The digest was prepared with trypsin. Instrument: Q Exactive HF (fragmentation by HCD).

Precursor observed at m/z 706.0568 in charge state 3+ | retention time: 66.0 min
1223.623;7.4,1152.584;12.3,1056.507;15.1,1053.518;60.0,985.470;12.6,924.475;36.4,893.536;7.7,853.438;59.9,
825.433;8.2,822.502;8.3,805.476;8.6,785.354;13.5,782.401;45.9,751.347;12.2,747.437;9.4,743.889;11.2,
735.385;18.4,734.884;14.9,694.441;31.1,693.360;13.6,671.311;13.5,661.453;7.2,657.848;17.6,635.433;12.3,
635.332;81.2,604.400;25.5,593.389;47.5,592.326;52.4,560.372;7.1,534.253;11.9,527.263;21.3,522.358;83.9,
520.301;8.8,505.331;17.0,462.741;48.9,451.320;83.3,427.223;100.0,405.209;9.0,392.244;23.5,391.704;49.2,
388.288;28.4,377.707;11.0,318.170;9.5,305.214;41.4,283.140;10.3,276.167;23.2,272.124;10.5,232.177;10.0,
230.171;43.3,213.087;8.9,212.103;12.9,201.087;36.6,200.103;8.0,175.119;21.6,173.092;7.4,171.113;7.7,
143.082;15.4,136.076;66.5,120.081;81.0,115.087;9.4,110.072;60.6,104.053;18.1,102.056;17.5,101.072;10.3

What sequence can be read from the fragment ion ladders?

The precursor m/z of 706.0568 at charge 3+ translates to a neutral mass of 2115.149 Da.

Reading from the C-terminal end, the y series starts at water plus a proton (19.018):
y1 451.320: +432.302 = K(+304.21)
y2 522.358: +71.038 = A
y3 593.389: +71.031 = A
y4 694.441: +101.052 = T
y5 822.502: +128.061 = Q
y6 893.536: +71.034 = A
From the final y ion to the full peptide (MH+): 1222.62 = an unassigned stretch

b series, N-terminal residue first, counted from a proton (1.007):
b1 392.244: +391.237 = S with the terminal +304.21
b2 520.301: +128.057 = Q
b3 635.332: +115.031 = D
b4 782.401: +147.069 = F
b5 853.438: +71.037 = A
b6 924.475: +71.037 = A
b7 1053.518: +129.043 = E
b8 1152.584: +99.066 = V
b9 1223.623: +71.039 = A

matched_peptide = (+304.21)-SQDFAAEVAAQTAAK(+304.21); calculated_mass = 2115.146 Da.

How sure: confident
Fragment matches:
451.320  y1 +K(+304.21)
522.358  y2 +A
593.389  y3 +A
694.441  y4 +T
822.502  y5 +Q
893.536  y6 +A
392.244  b1 +(+304.21)-S
520.301  b2 +Q
635.332  b3 +D
782.401  b4 +F
853.438  b5 +A
924.475  b6 +A
1053.518  b7 +E
1152.584  b8 +V
1223.623  b9 +A
505.331  y2-NH3
805.476  y5-NH3
115.087  internal AA-CO
143.082  internal AA
171.113  internal VA
173.092  internal TA
200.103  internal AQ
201.087  internal AE
272.124  internal AAE
101.072  imm Q
102.056  imm E
120.081  imm F
305.214  cleaved tag